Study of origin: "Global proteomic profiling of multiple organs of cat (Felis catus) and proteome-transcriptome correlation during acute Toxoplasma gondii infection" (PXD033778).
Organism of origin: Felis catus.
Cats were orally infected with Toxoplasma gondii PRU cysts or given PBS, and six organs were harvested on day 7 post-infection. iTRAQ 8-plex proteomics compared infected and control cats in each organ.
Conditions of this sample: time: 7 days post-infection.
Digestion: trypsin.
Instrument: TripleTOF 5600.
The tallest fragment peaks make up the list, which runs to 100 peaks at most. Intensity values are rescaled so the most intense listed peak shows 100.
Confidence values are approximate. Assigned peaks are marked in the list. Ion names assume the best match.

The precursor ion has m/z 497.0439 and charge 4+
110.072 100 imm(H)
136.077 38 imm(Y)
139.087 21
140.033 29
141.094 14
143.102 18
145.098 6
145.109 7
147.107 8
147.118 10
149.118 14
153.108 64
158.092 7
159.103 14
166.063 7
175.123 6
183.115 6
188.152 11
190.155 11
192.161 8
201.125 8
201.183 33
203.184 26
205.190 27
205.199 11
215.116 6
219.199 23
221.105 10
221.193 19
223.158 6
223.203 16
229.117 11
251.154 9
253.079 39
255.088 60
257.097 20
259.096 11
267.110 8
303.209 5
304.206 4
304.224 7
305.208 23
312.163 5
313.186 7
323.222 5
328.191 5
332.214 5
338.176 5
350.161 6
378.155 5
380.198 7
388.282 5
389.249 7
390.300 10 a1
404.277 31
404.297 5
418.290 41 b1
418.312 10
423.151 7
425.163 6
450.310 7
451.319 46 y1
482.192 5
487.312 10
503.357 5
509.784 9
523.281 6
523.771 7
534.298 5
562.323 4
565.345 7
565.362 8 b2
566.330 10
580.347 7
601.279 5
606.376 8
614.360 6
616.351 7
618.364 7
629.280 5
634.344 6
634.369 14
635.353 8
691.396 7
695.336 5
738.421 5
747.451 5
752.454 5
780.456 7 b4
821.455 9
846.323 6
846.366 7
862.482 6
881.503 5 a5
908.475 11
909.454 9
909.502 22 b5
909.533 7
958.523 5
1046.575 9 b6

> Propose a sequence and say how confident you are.
* [iTRAQ8plex]-LFSQEHLVIYK[iTRAQ8plex] (prob. 98%)

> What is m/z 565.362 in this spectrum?
m/z: 565.362 | Ion: b2 | Description: the first 2 residues (LF), charge 1+